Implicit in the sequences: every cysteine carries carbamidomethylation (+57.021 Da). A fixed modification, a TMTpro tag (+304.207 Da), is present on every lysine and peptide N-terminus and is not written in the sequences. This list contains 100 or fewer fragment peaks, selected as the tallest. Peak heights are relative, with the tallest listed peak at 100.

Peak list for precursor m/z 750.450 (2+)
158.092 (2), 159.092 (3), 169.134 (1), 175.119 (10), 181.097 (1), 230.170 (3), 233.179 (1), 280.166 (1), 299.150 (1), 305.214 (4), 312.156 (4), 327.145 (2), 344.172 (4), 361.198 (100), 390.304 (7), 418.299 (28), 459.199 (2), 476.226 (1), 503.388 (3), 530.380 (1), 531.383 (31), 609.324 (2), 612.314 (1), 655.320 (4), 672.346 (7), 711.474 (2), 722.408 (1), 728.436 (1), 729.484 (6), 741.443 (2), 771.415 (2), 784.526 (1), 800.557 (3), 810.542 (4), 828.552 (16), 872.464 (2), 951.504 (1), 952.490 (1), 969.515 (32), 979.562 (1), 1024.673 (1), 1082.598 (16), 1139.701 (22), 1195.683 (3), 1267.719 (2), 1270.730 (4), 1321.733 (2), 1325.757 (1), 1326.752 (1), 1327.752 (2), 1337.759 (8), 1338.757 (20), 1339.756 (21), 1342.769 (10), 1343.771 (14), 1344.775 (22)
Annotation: 175.119 -> y1; 361.198 -> y2; 476.226 -> y3; 672.346 -> y5; 771.415 -> y6; 872.464 -> y7; 969.515 -> y8; 1082.598 -> y9; 418.299 -> b1; 531.383 -> b2; 729.484 -> b4; 828.552 -> b5; 1024.673 -> b7; 1139.701 -> b8; 158.092 -> y1-NH3; 344.172 -> y2-NH3; 459.199 -> y3-NH3; 655.320 -> y5-NH3; 951.504 -> y8-H2O; 952.490 -> y8-NH3; 711.474 -> b4-H2O; 810.542 -> b5-H2O; 390.304 -> a1; 503.388 -> a2; 800.557 -> a5; 741.443 -> prec-H2O^2; 312.156 -> internal PVD; 609.324 -> internal PTVPVD; 159.092 -> W immonium; 305.214 -> tag ion
Match: LLPTVPVDWR, near certain
Modified residues: only the fixed ones | Molecular formula: C65[13C]7H115N15[15N]2O17 | Intensity explained: 71% | From protein: Wolframin (Wfs1, P56695) | Protein's organism: Mus musculus | Neutral mass: 1498.885 Da | Peptide ends: one end was not made by the enzyme | Order taken from the database: P6-V7

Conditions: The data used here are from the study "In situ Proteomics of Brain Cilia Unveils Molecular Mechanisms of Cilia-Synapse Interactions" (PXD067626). organism=Mus musculus. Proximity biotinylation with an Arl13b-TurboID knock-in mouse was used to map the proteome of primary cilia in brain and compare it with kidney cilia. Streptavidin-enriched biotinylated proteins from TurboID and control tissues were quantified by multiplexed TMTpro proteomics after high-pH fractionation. Proteins were cut into peptides with trypsin. The experiment used HCD for fragmentation.